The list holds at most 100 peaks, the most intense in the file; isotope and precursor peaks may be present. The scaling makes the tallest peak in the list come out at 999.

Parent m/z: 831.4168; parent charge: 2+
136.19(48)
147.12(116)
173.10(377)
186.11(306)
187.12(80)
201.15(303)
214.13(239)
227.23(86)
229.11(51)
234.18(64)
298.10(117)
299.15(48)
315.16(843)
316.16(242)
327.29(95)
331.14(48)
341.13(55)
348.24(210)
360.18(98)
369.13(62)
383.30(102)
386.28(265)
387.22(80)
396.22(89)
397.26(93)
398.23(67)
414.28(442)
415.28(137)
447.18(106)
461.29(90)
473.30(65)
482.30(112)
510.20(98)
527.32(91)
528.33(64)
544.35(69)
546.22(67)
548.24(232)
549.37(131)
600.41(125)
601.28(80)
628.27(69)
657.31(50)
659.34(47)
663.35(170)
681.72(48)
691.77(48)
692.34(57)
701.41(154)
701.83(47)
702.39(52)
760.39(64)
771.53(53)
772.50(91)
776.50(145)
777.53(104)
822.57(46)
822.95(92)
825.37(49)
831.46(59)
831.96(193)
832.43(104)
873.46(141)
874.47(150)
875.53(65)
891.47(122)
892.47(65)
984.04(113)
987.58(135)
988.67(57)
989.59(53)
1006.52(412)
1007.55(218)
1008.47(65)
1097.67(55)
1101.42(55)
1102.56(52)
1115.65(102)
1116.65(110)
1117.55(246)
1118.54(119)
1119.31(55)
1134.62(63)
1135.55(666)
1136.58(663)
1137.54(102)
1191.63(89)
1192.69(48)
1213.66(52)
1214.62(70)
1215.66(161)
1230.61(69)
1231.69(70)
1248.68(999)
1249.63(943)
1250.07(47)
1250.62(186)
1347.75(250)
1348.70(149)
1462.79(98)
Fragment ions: y1 = 147.12, y2 = 234.18, y3 = 348.24, y4 = 461.29, y5 = 548.24, y6 = 663.35, y7 = 776.50, y8 = 891.47, y9 = 1006.52, y10 = 1135.55, y11 = 1248.68, y12 = 1347.75, b2 = 201.15, b3 = 315.16, b4 = 414.28, b5 = 527.32, b7 = 771.53, y3-NH3 = 331.14, y8-H2O = 873.46, y8-NH3 = 874.47, y10-H2O = 1117.55, y11-H2O = 1230.61, y11-NH3 = 1231.69, b3-NH3 = 298.10, b4-H2O = 396.22, b4-NH3 = 397.26, b10-NH3 = 1097.67, a2 = 173.10, a4 = 386.28, prec-H2O++ = 822.57, b4 isotope = 415.28, y8-NH3 isotope = 875.53, y8 isotope = 892.47, y9 isotope = 1007.55, y11 isotope = 1249.63, y12 isotope = 1348.70
Sequences that fit:
- SLNVLEDDIDSLNSK - 99%
Modifications: none; Calculated mass: 1660.8156 Da; Precursor mass error: +2.1 ppm; Share of listed intensity explained: 57%; Bonds covered: 13 of 14; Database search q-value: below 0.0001; Protein's organism: Nitrosopumilus maritimus; Precursor neutral mass: 1660.819 Da

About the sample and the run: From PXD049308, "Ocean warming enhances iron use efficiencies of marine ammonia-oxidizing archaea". The biological source of the sample is Nitrosopumilus maritimus SCM1. Recorded for this sample: strain: SCM1; material: whole cells; medium: trace metal clean medium with 1 mM ammonia. Enzyme: trypsin. The instrument was Orbitrap Fusion. Fragment tolerance: 0.5 m/z.